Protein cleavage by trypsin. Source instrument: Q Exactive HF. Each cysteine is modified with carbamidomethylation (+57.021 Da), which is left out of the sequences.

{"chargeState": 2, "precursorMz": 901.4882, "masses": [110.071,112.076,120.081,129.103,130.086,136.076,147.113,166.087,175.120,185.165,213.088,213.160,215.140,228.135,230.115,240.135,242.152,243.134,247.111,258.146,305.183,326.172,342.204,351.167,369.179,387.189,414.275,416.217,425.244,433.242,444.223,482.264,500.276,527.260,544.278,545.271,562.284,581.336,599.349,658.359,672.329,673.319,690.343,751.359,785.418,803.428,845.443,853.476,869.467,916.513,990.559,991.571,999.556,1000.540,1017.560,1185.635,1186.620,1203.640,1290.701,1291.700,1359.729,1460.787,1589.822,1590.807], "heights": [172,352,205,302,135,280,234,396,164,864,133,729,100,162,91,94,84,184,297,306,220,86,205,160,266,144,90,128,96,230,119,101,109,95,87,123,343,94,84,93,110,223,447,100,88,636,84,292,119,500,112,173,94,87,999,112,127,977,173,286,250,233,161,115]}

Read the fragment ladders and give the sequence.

From precursor m/z 901.4882 and charge 2+, the neutral mass comes to 1800.962 Da.

y-ion series, C-terminus onward, starting at 19.018 (water plus a proton):
y1 147.113: +128.095 = K
y3 305.183: +158.070 = maybe A + S, or G + T; order not shown
y4 433.242: +128.059 = Q
y5 562.284: +129.042 = E
y6 690.343: +128.059 = Q
y7 803.428: +113.085 = L/I
y8 916.513: +113.085 = L/I
y9 1017.560: +101.047 = T
y10 1203.640: +186.080 = W
y? 1359.729: +156.089 = maybe R, or G + V; order not shown
y? 1460.787: +101.058 = T
y? 1589.822: +129.035 = E
Remaining mass between the last y ion and MH+: 212.15 = maybe L/I + V; order not shown

The b ladder begins at 1.007 (a proton) and is read from the N-terminus:
b2 213.160: +212.153 = maybe L/I + V; order not shown
b3 342.204: +129.044 = E
b? 785.418: +443.214 = a stretch of undetermined residues
b? 999.556: +214.138 = maybe L/I + T; order not shown

So far the sequence reads [212.153]ET[156.089]WTLLQEQ[158.070]K, with masses in place of the unread parts. L stands for leucine or isoleucine, which have the same mass.

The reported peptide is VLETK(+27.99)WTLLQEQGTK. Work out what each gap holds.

212.153 Da is VL, whose residues add up to 212.152.
156.089 Da is K(+27.99), whose residues add up to 156.090.
158.070 Da is GT, whose residues add up to 158.069.
Whole peptide: calculated 1800.962 Da, measured 1800.962.

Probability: 90%
Annotated peaks:
* 129.103 = y(1)-18
* 130.086 = y(1)-17
* 147.113 = y(1)
* 185.165 = a(2)
* 213.160 = b(2)
* 215.140 = int. TL
* 240.135 = int. TK(+27.99)-18
* 242.152 = int. LQ
* 243.134 = int. LE
* 258.146 = int. TK(+27.99)
* 305.183 = y(3)
* 342.204 = b(3)
* 369.179 = int. ETK(+27.99)-18
* 387.189 = int. ETK(+27.99)
* 416.217 = y(4)-17
* 425.244 = b(4)-18
* 433.242 = y(4)
* 444.223 = int. TK(+27.99)W
* 500.276 = b(8)(2+)
* 544.278 = y(5)-18
* 545.271 = int. TK(+27.99)WT
* 562.284 = y(5)
* 581.336 = b(5)-18
* 672.329 = y(6)-18
* 673.319 = y(6)-17
* 690.343 = y(6)
* 785.418 = b(6)
* 803.428 = y(7)
* 916.513 = y(8)
* 999.556 = b(8)
* 1000.540 = y(9)-17
* 1017.560 = y(9)
* 1185.635 = y(10)-18
* 1186.620 = y(10)-17
* 1203.640 = y(10)
* 1359.729 = y(11)
* 1460.787 = y(12)
* 1589.822 = y(13)